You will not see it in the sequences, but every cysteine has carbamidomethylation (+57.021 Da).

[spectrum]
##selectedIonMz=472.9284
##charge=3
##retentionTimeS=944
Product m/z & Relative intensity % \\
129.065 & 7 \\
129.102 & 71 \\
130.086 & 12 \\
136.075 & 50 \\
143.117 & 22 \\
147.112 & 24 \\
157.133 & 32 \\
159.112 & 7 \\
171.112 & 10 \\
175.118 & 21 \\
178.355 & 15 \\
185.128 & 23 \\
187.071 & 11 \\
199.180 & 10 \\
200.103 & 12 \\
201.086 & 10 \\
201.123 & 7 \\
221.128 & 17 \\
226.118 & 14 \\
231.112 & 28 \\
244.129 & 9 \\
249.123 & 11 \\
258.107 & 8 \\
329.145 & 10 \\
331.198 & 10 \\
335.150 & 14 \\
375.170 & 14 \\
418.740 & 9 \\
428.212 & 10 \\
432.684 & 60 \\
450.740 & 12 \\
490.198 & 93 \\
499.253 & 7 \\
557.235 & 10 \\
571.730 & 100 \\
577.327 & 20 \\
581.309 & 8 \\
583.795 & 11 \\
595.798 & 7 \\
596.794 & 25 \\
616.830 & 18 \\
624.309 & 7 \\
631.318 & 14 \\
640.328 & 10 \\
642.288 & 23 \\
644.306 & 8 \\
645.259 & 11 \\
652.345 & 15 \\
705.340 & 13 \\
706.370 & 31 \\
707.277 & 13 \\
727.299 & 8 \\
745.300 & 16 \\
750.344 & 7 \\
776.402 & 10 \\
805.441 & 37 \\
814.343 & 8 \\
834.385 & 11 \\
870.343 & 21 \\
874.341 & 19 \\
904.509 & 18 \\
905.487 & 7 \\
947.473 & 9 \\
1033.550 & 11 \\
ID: IAAGAEVVESGTGKK (confidence 99%)
Chemical formula: C60H105N17O22
Calculated monoisotopic mass: 1415.7620 Da
Error: +1.0 ppm
Intensity explained: 29%
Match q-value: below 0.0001
Residues the ladder does not order: G4-A5, S10-K14
Explained peaks:
y1-H2O: 129.102
y8: 805.441
a2: 157.133
y7: 706.370
y1: 147.112
b2: 185.128
y6: 577.327
y13++: 616.830
y9: 904.509
y14++: 652.345
y1-NH3: 130.086
internal AAG: 200.103
y10: 1033.550
internal AGAE: 329.145
y12++: 581.309
internal GAE: 258.107

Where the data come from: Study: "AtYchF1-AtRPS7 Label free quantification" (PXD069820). The biological material was derived from Arabidopsis thaliana. Sample conditions: material: whole seedlings; time: 11 days old. The protein sample was treated with trypsin for digestion. Setup: Orbitrap Fusion Lumos, HCD.